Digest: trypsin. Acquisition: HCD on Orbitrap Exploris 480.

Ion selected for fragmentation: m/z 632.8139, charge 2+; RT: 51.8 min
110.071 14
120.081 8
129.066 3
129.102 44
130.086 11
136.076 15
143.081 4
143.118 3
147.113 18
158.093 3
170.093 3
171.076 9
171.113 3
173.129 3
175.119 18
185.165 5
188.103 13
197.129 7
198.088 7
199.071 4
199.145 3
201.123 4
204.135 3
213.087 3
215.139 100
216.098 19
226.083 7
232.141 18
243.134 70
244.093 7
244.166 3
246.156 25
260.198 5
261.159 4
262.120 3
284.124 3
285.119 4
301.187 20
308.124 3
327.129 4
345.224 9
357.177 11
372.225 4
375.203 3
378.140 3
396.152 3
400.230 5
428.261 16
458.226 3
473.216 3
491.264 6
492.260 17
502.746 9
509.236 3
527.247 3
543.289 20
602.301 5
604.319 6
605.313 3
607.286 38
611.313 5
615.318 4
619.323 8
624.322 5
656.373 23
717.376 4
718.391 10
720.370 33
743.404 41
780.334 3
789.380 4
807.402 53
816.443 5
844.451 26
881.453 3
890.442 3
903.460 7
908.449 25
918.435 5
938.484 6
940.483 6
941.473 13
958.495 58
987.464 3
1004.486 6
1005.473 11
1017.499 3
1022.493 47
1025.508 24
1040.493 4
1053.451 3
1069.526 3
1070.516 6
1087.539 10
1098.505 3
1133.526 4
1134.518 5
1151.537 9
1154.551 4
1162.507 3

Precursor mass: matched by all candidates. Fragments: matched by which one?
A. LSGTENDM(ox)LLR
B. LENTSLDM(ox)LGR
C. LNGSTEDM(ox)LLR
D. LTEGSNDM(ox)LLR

Choice B, LENTSLDM(ox)LGR. Matched ions (b and y): 3 for A, 13 for B, 2 for C and 3 for D.

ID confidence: 99%
Annotated peaks:
y1: 175.12
y2: 232.14
y3: 345.22
y4: 492.26
y5: 607.29
y6: 720.37
y7: 807.40
y8: 908.45
y9: 1022.49
y10: 1151.54
b2: 243.13
b3: 357.18
b4: 458.23
y1-NH3: 158.09
y4-CH4SO: 428.26
y5-CH4SO: 543.29
y6-CH4SO: 656.37
y7-CH4SO: 743.40
y8-CH4SO: 844.45
y8-H2O: 890.44
y9-CH4SO: 958.50
y9-H2O: 1004.49
y9-NH3: 1005.47
y9-H2O²⁺: 502.75
y10-CH4SO: 1087.54
y10-H2O: 1133.53
y10-NH3: 1134.52
b5-H2O: 527.25
a2: 215.14
int(LG-CO): 143.12
int(LG): 171.11
int(SL-CO): 173.13
int(NT-CO): 188.10
int(NT-H2O): 198.09
int(SL): 201.12
int(NT): 216.10
int(EN-H2O): 226.08
int(EN): 244.09